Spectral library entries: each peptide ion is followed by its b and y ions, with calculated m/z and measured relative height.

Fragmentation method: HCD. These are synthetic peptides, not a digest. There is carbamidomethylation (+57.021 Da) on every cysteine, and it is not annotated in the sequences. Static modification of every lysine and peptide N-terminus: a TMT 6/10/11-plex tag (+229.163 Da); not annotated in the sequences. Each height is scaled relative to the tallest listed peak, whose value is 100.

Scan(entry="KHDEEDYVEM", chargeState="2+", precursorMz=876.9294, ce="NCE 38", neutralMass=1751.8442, peaks=[
    (150.058, 2, "y1"),
    (549.303, 9, "b5++"),
    (587.428, 6, "b1"),
    (606.817, 100, "b6++"),
    (688.348, 18, "b7++"),
    (737.883, 4, "b8++"),
    (802.404, 2, "b9++"),
    (839.514, 2, "b3"),
    (1212.626, 4, "b6")
])

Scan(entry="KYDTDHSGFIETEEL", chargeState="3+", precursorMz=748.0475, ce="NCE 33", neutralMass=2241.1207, peaks=[
    (132.102, 16, "y1"),
    (261.145, 6, "y2"),
    (294.218, 2, "b1++"),
    (390.187, 2, "y3"),
    (433.263, 17, "b3++"),
    (491.235, 2, "y4"),
    (541.300, 50, "b5++"),
    (587.428, 4, "b1"),
    (609.830, 35, "b6++"),
    (653.346, 21, "b7++"),
    (681.856, 51, "b8++"),
    (755.391, 100, "b9++"),
    (811.933, 37, "b10++"),
    (865.518, 7, "b3"),
    (876.454, 37, "b11++"),
    (926.978, 4, "b12++"),
    (991.499, 7, "b13++"),
    (1056.020, 4, "b14++"),
    (1081.593, 8, "b5")
])

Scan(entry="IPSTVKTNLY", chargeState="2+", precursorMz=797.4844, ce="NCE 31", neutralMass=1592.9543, peaks=[
    (343.254, 100, "b1"),
    (440.307, 1, "b2"),
    (527.339, 2, "b3"),
    (542.860, 6, "b6++"),
    (593.384, 5, "b7++"),
    (626.361, 10, "y9++"),
    (628.387, 3, "b4"),
    (650.405, 19, "b8++"),
    (706.948, 18, "b9++"),
    (727.455, 3, "b5"),
    (867.514, 10, "y5"),
    (966.582, 3, "y6"),
    (1067.630, 3, "y7"),
    (1154.662, 4, "y8"),
    (1251.715, 97, "y9")
])

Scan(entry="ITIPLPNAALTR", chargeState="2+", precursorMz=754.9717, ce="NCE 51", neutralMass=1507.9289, peaks=[
    (175.119, 56, "y1"),
    (276.167, 11, "y2"),
    (343.254, 100, "b1"),
    (389.251, 5, "y3"),
    (444.302, 92, "b2"),
    (460.288, 7, "y4"),
    (531.325, 7, "y5"),
    (557.386, 66, "b3"),
    (645.368, 3, "y6"),
    (654.439, 7, "b4"),
    (742.421, 11, "y7"),
    (767.523, 21, "b5"),
    (855.505, 2, "y8"),
    (952.557, 10, "y9"),
    (1065.641, 2, "y10"),
    (1166.689, 2, "y11")
])

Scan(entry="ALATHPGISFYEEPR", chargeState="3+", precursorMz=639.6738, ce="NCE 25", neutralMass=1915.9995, peaks=[
    (175.119, 4, "y1"),
    (272.172, 35, "y2"),
    (301.207, 1, "b1"),
    (362.221, 24, "b5++"),
    (401.214, 5, "y3"),
    (410.748, 2, "b6++"),
    (414.291, 2, "b2"),
    (439.258, 16, "b7++"),
    (485.328, 3, "b3"),
    (495.800, 22, "b8++"),
    (530.257, 3, "y4"),
    (539.316, 9, "b9++"),
    (586.376, 32, "b4"),
    (597.793, 100, "y10++"),
    (612.851, 5, "b10++"),
    (666.323, 3, "y11++"),
    (693.320, 13, "y5"),
    (723.435, 61, "b5"),
    (758.904, 10, "b12++"),
    (823.425, 32, "b13++"),
    (840.389, 12, "y6"),
    (871.951, 3, "b14++"),
    (927.421, 34, "y7"),
    (990.593, 1, "b8"),
    (1040.505, 8, "y8"),
    (1097.526, 11, "y9"),
    (1194.579, 25, "y10")
])

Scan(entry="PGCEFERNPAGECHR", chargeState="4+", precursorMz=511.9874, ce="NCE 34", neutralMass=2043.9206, peaks=[
    (175.119, 6, "y1"),
    (236.608, 4, "y3++"),
    (312.178, 4, "y2"),
    (329.640, 4, "y5++"),
    (384.244, 6, "b2"),
    (413.685, 2, "y7++"),
    (472.209, 10, "y3"),
    (544.275, 7, "b3"),
    (548.757, 2, "y9++"),
    (553.269, 8, "b7++"),
    (610.290, 100, "b8++"),
    (613.278, 7, "y10++"),
    (658.273, 37, "y5"),
    (658.816, 1, "b9++"),
    (673.318, 6, "b4"),
    (686.812, 8, "y11++"),
    (694.335, 4, "b10++"),
    (722.846, 6, "b11++"),
    (729.310, 3, "y6"),
    (751.334, 3, "y12++"),
    (787.367, 3, "b12++")
])

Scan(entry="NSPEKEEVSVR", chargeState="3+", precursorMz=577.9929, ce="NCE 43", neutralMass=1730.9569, peaks=[
    (175.119, 100, "y1"),
    (274.187, 6, "y2"),
    (344.213, 34, "b1"),
    (361.219, 11, "y3"),
    (431.245, 35, "b2"),
    (507.803, 21, "b5++"),
    (538.319, 12, "y7++"),
    (589.330, 14, "y5"),
    (636.845, 77, "b7++"),
    (651.367, 29, "y9++"),
    (657.341, 13, "b4"),
    (686.380, 19, "b8++"),
    (694.883, 20, "y10++"),
    (718.373, 10, "y6"),
    (729.896, 23, "b9++"),
    (779.430, 28, "b10++")
])

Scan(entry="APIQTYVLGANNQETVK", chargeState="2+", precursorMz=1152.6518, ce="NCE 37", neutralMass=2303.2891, peaks=[
    (301.207, 100, "b1"),
    (376.276, 81, "y1"),
    (398.260, 17, "b2"),
    (475.344, 27, "y2"),
    (511.344, 29, "b3"),
    (576.392, 37, "y3"),
    (639.403, 35, "b4"),
    (705.434, 18, "y4"),
    (740.450, 29, "b5"),
    (833.493, 10, "y5"),
    (903.514, 39, "b6"),
    (947.536, 11, "y6"),
    (1002.582, 36, "b7"),
    (1061.579, 13, "y7"),
    (1115.666, 17, "b8"),
    (1132.616, 9, "y8"),
    (1172.688, 11, "b9"),
    (1189.637, 33, "y9"),
    (1243.725, 4, "b10"),
    (1302.721, 19, "y10"),
    (1357.768, 2, "b11"),
    (1401.790, 7, "y11"),
    (1564.853, 3, "y12"),
    (1665.901, 1, "y13")
])

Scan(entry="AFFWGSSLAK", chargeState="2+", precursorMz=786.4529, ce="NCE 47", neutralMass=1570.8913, peaks=[
    (301.207, 100, "b1"),
    (376.276, 36, "y1"),
    (447.313, 17, "y2"),
    (448.276, 61, "b2"),
    (560.397, 5, "y3"),
    (595.344, 22, "b3"),
    (647.429, 4, "y4"),
    (734.461, 3, "y5"),
    (781.423, 4, "b4"),
    (791.482, 6, "y6"),
    (838.445, 5, "b5"),
    (925.477, 3, "b6"),
    (977.562, 2, "y7"),
    (1012.509, 2, "b7")
])

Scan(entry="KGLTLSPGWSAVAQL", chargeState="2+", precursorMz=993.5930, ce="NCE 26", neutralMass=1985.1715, peaks=[
    (260.160, 12, "y2"),
    (331.198, 8, "y3"),
    (430.266, 4, "y4"),
    (501.303, 2, "y5"),
    (587.428, 4, "b1"),
    (588.335, 3, "y6"),
    (606.889, 3, "b8++"),
    (699.929, 15, "b9++"),
    (743.445, 19, "b10++"),
    (757.534, 3, "b3"),
    (778.964, 56, "b11++"),
    (828.498, 100, "b12++"),
    (858.581, 3, "b4"),
    (864.016, 66, "b13++"),
    (928.046, 50, "b14++"),
    (971.665, 9, "b5"),
    (1015.521, 3, "y10"),
    (1058.697, 21, "b6"),
    (1212.772, 1, "b8"),
    (1398.851, 3, "b9"),
    (1485.883, 1, "b10"),
    (1556.920, 1, "b11"),
    (1655.989, 1, "b12"),
    (1727.026, 1, "b13")
])

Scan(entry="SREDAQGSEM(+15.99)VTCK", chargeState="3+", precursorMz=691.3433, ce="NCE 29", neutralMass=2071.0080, peaks=[
    (301.677, 4, "b3++"),
    (319.181, 12, "y3++"),
    (359.190, 100, "b4++"),
    (368.715, 3, "y4++"),
    (376.276, 15, "y1"),
    (394.709, 5, "b5++"),
    (442.233, 10, "y5++"),
    (458.738, 16, "b6++"),
    (487.249, 9, "b7++"),
    (530.765, 15, "b8++"),
    (536.306, 46, "y2"),
    (595.286, 62, "b9++"),
    (637.354, 95, "y3"),
    (668.804, 95, "b10++"),
    (717.373, 4, "b4"),
    (718.338, 84, "b11++"),
    (736.422, 29, "y4"),
    (768.862, 40, "b12++"),
    (848.877, 5, "b13++"),
    (883.458, 13, "y5"),
    (916.469, 3, "b6"),
    (973.490, 4, "b7"),
    (1156.554, 4, "y8"),
    (1189.565, 5, "b9"),
    (1355.650, 20, "y10")
])

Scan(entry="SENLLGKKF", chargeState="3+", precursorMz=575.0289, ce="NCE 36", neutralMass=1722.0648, peaks=[
    (166.086, 21, "y1"),
    (317.202, 26, "b1"),
    (440.805, 14, "y3++"),
    (446.245, 46, "b2"),
    (469.315, 39, "y4++"),
    (523.344, 91, "y2"),
    (560.288, 88, "b3"),
    (582.399, 33, "y6++"),
    (600.871, 33, "b7++"),
    (639.421, 53, "y7++"),
    (673.372, 100, "b4"),
    (703.942, 31, "y8++"),
    (779.500, 13, "b8++"),
    (786.456, 71, "b5"),
    (843.477, 21, "b6"),
    (937.624, 68, "y4"),
    (1050.708, 31, "y5"),
    (1200.735, 9, "b7")
])

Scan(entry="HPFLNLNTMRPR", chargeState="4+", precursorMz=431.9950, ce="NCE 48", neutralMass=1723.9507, peaks=[
    (175.119, 22, "y1"),
    (184.118, 13, "b1++"),
    (232.645, 3, "b2++"),
    (272.172, 25, "y2"),
    (280.160, 2, "y4++"),
    (306.179, 2, "b3++"),
    (330.684, 2, "y5++"),
    (367.229, 100, "b1"),
    (387.706, 2, "y6++"),
    (428.273, 1, "y3"),
    (444.248, 3, "y7++"),
    (464.282, 3, "b2"),
    (501.269, 3, "y8++"),
    (557.811, 2, "y9++"),
    (559.313, 2, "y4"),
    (611.350, 3, "b3"),
    (660.361, 2, "y5"),
    (774.404, 2, "y6"),
    (887.488, 1, "y7")
])

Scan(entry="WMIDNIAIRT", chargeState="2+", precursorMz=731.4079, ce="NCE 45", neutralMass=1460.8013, peaks=[
    (120.066, 3, "y1"),
    (276.167, 15, "y2"),
    (389.251, 12, "y3"),
    (416.250, 72, "b1"),
    (460.288, 12, "y4"),
    (547.290, 73, "b2"),
    (573.372, 9, "y5"),
    (660.374, 24, "b3"),
    (687.415, 60, "y6"),
    (775.401, 100, "b4"),
    (802.442, 7, "y7"),
    (889.444, 91, "b5"),
    (915.526, 5, "y8"),
    (1002.528, 16, "b6"),
    (1046.566, 10, "y9"),
    (1073.565, 6, "b7")
])